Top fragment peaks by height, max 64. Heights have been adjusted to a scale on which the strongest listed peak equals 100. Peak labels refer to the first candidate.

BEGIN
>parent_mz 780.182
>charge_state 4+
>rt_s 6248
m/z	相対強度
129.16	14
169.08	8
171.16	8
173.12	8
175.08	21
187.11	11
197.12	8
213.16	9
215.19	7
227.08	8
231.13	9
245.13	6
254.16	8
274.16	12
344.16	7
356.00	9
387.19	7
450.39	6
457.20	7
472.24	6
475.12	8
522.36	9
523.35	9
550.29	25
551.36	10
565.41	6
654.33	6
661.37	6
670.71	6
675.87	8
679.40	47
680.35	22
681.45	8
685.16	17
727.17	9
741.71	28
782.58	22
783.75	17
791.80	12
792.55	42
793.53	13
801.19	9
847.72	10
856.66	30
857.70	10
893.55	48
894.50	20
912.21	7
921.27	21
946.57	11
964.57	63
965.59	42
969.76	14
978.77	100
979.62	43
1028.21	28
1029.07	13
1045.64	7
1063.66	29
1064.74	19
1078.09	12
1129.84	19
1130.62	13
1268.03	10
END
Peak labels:
y1 +R	175.08
y2 +V	274.16
y3 +L	387.19
y4 +Y	550.29
y5 +E	679.40
y6 +I	792.55
y7 +T	893.55
y8 +A	964.57
y9 +V	1063.66
b7	654.33
b8 +K	782.58
b14^2	685.16
b14^3	457.20
b15^2 +L	741.71
b17^2 +TE	856.66
b18^2 +E	921.27
b19^2 +D	978.77
b20^2 +V	1028.21
y5-H2O	661.37
y8-H2O	946.57
y9-H2O	1045.64
b14-H2O^2	675.87
b17-H2O^2	847.72
b18-H2O^2	912.21
y17^2 or b19-H2O^2	969.76
y4 iso1	551.36
y5 iso1	680.35
y6 iso1	793.53
y7 iso1	894.50
y8 iso1	965.59
y9 iso1	1064.74
Sequence: KLGLNAGKPITSSTLTEEDVVATIEYLVR
Confidence in the match: near certain
Next best: -
Modifications: none
Formula: C138H233N35O46
Calculated monoisotopic mass: 3116.6969 Da
Share of listed intensity explained: 68%
Bond coverage: 16 of 28
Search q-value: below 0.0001
Protein: DNA-directed RNA polymerase subunit beta (rpoB, P60281)
Location: 310-338
Organism: Mycolicibacterium smegmatis
Residues the ladder does not order: K1-G7, P9-T14, T16-E17

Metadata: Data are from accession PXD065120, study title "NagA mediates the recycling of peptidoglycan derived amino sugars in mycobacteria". Sample origin: Mycolicibacterium smegmatis. Sample conditions: material: whole cells; medium: Middlebrook 7H9; time: mid-exponential phase (OD600 0.8); genotype: wild type. The enzyme used for digestion was trypsin. Recorded on Orbitrap Fusion. Fragments were measured at unit resolution, so match them within 0.5 m/z.